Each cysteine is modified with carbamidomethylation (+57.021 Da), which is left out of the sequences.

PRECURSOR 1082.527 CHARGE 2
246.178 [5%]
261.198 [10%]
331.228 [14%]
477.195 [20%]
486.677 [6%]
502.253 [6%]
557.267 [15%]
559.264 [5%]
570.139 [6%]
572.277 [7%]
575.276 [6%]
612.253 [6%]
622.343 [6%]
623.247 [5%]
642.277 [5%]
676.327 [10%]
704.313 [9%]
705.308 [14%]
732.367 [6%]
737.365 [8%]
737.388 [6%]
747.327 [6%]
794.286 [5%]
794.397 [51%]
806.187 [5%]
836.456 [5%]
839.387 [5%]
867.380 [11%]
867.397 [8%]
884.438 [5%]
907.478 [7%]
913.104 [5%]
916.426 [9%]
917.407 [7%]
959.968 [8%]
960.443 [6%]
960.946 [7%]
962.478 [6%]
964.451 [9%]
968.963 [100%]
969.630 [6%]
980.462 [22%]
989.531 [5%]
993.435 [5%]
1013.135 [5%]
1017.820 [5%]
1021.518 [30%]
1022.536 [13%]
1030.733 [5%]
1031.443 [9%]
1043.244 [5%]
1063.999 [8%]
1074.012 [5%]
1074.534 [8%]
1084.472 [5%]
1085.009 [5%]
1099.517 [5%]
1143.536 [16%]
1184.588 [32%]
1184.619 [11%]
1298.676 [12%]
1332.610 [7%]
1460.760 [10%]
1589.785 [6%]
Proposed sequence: NLPSYEYLYNLGDQYALK
Confidence: firm
Modifications: none
Calculated monoisotopic mass: 2163.0524 Da
Bond coverage: 11 of 17
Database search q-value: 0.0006
Organism: Homo sapiens
Explained peaks: 968.963 [y16^2] | 794.397 [y7] | 1184.588 [y10] | 1021.518 [y9] | 980.462 [b8] | 477.195 [int PSYE] | 1143.536 [b9] | 557.267 [b5-H2O] | 331.228 [y3] | 1460.760 [y12] | 676.327 [a6] | 704.313 [b6] | 867.397 [b7] | 959.968 [y16-H2O^2] | 960.946 [y16-NH3^2 M+1] | 907.478 [y8] | 502.253 [y9-H2O^2] | 575.276 [b5] | 622.343 [y5] | 737.388 [y6] | 962.478 [b8-H2O] | 1589.785 [y13] | 960.443 [y16-NH3^2] | 1074.012 [parent-NH3^2] | 839.387 [a7]

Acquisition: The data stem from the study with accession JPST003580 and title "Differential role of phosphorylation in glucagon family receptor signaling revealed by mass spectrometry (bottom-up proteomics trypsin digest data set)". In terms of species, the sample is from Homo sapiens. Sample details: strain: FreeStyle 293-F; material: cells; treatment: vehicle (DMSO); time: 10 min. Cleavage enzyme: trypsin.